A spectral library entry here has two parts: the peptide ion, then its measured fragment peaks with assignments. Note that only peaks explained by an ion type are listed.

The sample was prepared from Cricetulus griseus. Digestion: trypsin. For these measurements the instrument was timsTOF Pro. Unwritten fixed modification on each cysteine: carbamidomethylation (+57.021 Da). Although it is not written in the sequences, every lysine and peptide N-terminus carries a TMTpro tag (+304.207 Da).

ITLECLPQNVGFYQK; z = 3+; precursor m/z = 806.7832
[
	120.0820=29 "imm F"
	136.0770=39 "imm Y"
	340.1610=23 "internal PQN"
	418.2990=16 "b1"
	439.2300=9 "internal PQNV"
	451.3190=27 "y1"
	496.2520=8 "internal PQNVG"
	519.3430=15 "b2"
	562.3480=9 "y2-NH3"
	579.3770=40 "y2"
	632.4290=24 "b3"
	733.4720=6 "a4"
	742.4370=57 "y3"
	761.4710=53 "b4"
	889.5130=21 "y4"
	893.5040=21 "a5"
	921.5010=94 "b5"
	946.5300=92 "y5"
	1006.5880=17 "a6"
	1034.5870=100 "b6"
	1045.6000=11 "y6"
	1159.6440=6 "y7"
	1367.7271=16 "y9-NH3"
	1384.7450=15 "y9"
	1472.8040=24 "b10"
]
Reliability: 99%